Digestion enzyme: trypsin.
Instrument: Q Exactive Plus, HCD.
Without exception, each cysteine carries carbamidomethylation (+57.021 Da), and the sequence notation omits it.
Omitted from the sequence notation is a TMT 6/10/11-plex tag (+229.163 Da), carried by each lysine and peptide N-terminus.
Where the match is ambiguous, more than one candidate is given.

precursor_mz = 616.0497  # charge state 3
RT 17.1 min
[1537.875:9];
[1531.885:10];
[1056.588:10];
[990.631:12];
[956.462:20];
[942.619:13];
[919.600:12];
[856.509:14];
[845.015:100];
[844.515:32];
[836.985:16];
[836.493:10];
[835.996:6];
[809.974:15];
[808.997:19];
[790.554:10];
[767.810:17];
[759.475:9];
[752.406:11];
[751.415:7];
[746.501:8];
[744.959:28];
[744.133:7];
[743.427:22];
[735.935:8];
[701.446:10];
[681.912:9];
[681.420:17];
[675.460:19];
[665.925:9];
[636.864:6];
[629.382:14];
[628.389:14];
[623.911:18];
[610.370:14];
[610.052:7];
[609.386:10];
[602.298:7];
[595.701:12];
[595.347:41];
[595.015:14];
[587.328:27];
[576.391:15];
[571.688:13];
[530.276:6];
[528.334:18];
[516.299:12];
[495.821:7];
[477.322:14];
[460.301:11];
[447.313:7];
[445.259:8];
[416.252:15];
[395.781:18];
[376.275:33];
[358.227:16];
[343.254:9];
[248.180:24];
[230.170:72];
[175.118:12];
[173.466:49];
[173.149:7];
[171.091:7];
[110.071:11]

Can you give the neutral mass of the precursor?
Multiplying (m/z − 1.00728) by 3 gives a neutral mass of 1845.127 Da.

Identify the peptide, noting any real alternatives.
* QSAINIAEGKK - 0.99

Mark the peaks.
230.17: tag ion, 358.23: b1, 376.28: y1, 395.78: y3^2+, 445.26: b2, 460.30: y4^2+, 495.82: y5^2+, 516.30: b3, 609.39: y7^2+, 610.05: precursor-18^3+, 610.37: precursor-17^3+, 629.38: b4, 665.93: y8^2+, 701.45: y9^2+, 735.94: b10^2+, 743.43: b5, 744.96: y10^2+, 790.55: y3, 856.51: b6, 919.60: y4, 990.63: y5, 1056.59: b8